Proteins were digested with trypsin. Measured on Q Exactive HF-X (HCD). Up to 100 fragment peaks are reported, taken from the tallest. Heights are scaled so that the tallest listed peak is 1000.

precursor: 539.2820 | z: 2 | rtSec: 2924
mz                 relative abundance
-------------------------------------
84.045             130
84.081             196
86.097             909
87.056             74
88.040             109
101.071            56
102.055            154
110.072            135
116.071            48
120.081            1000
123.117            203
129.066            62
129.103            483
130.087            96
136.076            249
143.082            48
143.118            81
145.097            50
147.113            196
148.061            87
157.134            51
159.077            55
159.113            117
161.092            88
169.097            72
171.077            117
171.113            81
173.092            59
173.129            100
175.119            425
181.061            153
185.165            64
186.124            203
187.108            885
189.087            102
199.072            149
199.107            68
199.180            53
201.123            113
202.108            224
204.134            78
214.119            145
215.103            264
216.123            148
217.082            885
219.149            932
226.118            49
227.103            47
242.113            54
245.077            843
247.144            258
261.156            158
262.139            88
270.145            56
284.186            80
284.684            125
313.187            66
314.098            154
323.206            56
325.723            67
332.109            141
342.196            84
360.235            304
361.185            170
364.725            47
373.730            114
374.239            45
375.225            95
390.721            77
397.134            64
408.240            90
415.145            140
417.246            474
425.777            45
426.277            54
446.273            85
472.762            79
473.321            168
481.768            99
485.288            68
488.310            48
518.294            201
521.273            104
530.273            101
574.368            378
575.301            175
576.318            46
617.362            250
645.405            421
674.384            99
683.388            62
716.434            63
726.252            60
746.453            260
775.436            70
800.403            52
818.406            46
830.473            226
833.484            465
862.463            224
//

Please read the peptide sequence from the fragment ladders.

The precursor, m/z 539.2820 with charge state 2+, has neutral mass 1076.549 Da.

y series, reading in from the C-terminus, initial value water plus a proton (19.018):
y1 175.119: +156.101 = R
y3 360.235: +185.116 = possibly G + K
y4 473.321: +113.086 = L/I
y5 574.368: +101.047 = T
y6 645.405: +71.037 = A
y7 746.453: +101.048 = T
y8 833.484: +87.031 = S
MH+ - last y ion: 244.07 = possibly D + E, or M(+15.99) + P

The b-ion series, read from the N-terminus, with a start of 1.007 (one proton):
b2 245.077: +244.070 = possibly D + E, or M(+15.99) + P
b3 332.109: +87.032 = S

Result: (244.070 Da)STATL(185.116 Da)R, incomplete where a mass is shown. Any L could be I.

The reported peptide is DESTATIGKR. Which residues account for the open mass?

Gap 244.070 -> DE (244.070)
Gap 185.116 -> GK (185.116)
Peptide mass: 1076.546 Da (calculated).

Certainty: 0.99
Interpreted peaks: 175.12 [y1]; 360.24 [y3]; 473.32 [y4]; 574.37 [y5]; 645.41 [y6]; 323.21 [y6^2+]; 746.45 [y7]; 373.73 [y7^2+]; 833.48 [y8]; 417.25 [y8^2+]; 481.77 [y9^2+]; 245.08 [b2]; 332.11 [b3]; 364.73 [y7-H2O^2+]; 408.24 [y8-H2O^2+]; 472.76 [y9-H2O^2+]; 314.10 [b3-H2O]; 415.15 [b4-H2O]; 88.04 [a1]; 217.08 [a2]; 530.27 [parent-H2O^2+]; 84.05 [imm. E-H2O]; 84.08 [imm. K-NH3]; 86.10 [imm. L/I]; 102.06 [imm. E]